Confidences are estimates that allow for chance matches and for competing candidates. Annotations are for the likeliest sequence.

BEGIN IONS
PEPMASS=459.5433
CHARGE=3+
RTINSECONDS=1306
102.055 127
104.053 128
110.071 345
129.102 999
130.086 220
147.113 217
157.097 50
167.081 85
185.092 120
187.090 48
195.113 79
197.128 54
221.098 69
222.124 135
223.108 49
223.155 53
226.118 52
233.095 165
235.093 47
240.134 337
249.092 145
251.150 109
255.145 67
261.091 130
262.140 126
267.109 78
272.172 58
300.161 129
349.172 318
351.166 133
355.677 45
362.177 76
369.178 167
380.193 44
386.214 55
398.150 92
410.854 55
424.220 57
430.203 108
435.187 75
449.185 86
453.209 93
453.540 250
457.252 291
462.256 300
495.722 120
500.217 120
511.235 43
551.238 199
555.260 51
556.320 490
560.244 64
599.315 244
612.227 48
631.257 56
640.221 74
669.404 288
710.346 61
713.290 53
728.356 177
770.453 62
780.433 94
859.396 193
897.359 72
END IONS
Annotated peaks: 147.11: y1, 262.14: y2, 349.17: y3, 462.26: y4, 599.32: y5, 300.16: y5++, 728.36: y6, 859.40: y7, 430.20: y7++, 495.72: y8++, 560.24: y9++, 129.10: y1-H2O, 130.09: y1-NH3, 710.35: y6-H2O, 355.68: y6-H2O++, 551.24: y9-H2O++, 240.13: b2-H2O, 369.18: b3-H2O, 185.09: b3-H2O++, 500.22: b4-H2O, 631.26: b5-H2O, 897.36: b7-H2O, 449.19: b7-H2O++, 102.06: a1, 453.54: prec-H2O+++, 223.16: internal HL-CO, 233.10: internal EM-CO, 251.15: internal HL, 261.09: internal EM, 267.11: internal EH, 380.19: internal EHL, 398.15: internal MEH, 453.21: internal HLSD, 511.24: internal MEHL, 104.05: imm M, 110.07: imm H
What it could be:
1. EKEMMEHLSDK (confidence 0.99)
PTMs: none; Mass error: -2.3 ppm; Explained intensity: 68%; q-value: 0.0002; Protein: DEAD-box ATP-dependent RNA helicase 35 (RH35, Q9LU46); Measured neutral mass: 1375.608 Da; Specificity: one end was not made by the enzyme; Order not fixed by the main ion series: E1-K2

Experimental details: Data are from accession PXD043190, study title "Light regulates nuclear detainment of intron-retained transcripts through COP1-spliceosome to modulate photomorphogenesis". Sample species: Arabidopsis thaliana. Conditions of this sample: genotype: DCS2 overexpression (YFP tag); treatment: immunoprecipitation bait DCS2 (YFP tag). Protease used: trypsin. Fragmentation: HCD; instrument: Orbitrap Fusion.